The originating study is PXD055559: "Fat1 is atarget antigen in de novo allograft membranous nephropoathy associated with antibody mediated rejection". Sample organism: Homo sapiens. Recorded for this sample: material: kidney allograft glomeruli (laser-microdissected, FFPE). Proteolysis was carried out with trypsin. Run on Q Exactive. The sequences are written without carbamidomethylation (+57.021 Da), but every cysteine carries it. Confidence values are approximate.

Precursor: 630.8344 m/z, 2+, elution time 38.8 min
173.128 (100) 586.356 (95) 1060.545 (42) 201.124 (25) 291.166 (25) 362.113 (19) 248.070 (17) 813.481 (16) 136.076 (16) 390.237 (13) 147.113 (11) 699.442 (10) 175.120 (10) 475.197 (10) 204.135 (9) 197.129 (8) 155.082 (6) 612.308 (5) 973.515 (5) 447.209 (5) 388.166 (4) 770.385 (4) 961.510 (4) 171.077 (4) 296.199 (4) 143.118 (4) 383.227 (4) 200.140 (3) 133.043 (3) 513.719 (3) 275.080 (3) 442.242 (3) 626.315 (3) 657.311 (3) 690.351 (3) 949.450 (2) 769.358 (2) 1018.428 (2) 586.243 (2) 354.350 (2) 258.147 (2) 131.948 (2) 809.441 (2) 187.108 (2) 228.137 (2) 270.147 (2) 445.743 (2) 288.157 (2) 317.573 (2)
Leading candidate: TVSCNIPVVSGK, high
PTMs: only the fixed ones; Formula: C53H93N15O18S; Theoretical neutral mass: 1259.6544 Da; Intensity explained: 83%; Cleavages seen: 9 of 11; Organism: Homo sapiens; Neutral mass: 1259.654 Da; Order not shown by the fragments: T1-V2, P7-V8
Peak assignments:
immonium C(cam): 133.04
y1: 147.11
a2: 173.13
y2-NH3: 187.11
PV internal: 197.13
NI-CO internal: 200.14
b2: 201.12
y2: 204.14
NI internal: 228.14
SC internal: 248.07
b3-H2O: 270.15
CN internal: 275.08
b3: 288.16
y3: 291.17
PVV internal: 296.20
SCN internal: 362.11
PVVS internal: 383.23
CNI internal: 388.17
y4: 390.24
SCNI internal: 475.20
y6: 586.36
b6-H2O: 657.31
y7: 699.44
y8: 813.48
y9: 973.52
y10: 1060.55